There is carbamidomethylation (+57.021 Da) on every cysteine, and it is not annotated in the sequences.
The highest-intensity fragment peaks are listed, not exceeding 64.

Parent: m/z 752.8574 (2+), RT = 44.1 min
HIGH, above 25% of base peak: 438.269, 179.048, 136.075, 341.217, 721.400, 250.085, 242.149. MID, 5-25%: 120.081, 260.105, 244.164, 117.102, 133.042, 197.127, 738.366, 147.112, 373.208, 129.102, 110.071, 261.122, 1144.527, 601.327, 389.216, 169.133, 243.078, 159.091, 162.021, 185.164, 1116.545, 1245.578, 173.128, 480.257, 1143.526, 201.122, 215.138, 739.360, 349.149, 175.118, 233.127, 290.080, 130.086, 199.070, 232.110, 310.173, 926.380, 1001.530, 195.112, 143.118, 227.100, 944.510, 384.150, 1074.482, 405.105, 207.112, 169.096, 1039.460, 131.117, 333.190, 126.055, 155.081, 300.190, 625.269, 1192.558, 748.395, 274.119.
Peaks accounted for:
ion	m/z
y1 +K	147.112
y2 +P	244.164
y3 +P	341.217
y4 +P	438.269
y5 +Y	601.327
y6 +F	748.395
b2 +VC	260.105
y1-18	129.102
y1-17	130.086
a2	232.110
int CED	405.105
immonium F	120.081
immonium C(cam)	133.042
immonium Y	136.075
Candidates, best first:
  VCEDGPVFYPPPK, 99%
PTMs: only the fixed ones
Bonds covered: 7 of 12
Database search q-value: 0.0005
Neutral mass: 1503.700 Da

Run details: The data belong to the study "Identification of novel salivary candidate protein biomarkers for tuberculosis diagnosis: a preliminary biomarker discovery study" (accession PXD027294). The specimen is from Homo sapiens. Sample details: material: saliva. The enzyme used for digestion was trypsin. Instrument = Q Exactive; fragmentation = HCD.